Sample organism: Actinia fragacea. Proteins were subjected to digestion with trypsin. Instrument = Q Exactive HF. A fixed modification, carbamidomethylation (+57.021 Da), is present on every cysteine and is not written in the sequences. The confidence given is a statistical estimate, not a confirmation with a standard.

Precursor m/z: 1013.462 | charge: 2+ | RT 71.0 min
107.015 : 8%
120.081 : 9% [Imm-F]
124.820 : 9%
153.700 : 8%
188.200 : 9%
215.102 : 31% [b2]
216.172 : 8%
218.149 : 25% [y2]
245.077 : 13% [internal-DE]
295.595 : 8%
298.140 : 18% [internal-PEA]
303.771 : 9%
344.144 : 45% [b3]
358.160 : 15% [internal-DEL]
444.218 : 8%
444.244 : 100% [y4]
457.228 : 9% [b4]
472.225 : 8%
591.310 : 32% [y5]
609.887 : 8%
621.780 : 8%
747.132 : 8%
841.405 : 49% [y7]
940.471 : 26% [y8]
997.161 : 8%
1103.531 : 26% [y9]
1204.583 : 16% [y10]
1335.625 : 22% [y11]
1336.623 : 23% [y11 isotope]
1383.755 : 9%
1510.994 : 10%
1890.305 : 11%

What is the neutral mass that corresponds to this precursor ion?
Subtract 1.00728 from the m/z and multiply the result by 2: 2024.909 Da.

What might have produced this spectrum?
VDELSM[+15.9949]MTYVSYFPEAK
Assignment confidence: 98%
Competing matches: n/a

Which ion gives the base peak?
m/z 444.244 corresponds to y4, i.e. the last 4 residues (PEAK), charge 1+.

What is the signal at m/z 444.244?
The identity of the m/z 444.244 peak is y4: the last 4 residues (PEAK), charge 1+.

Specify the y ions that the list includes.
y2, y4, y5, y7, y8, y9, y10 and y11.

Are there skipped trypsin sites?
Count: 0.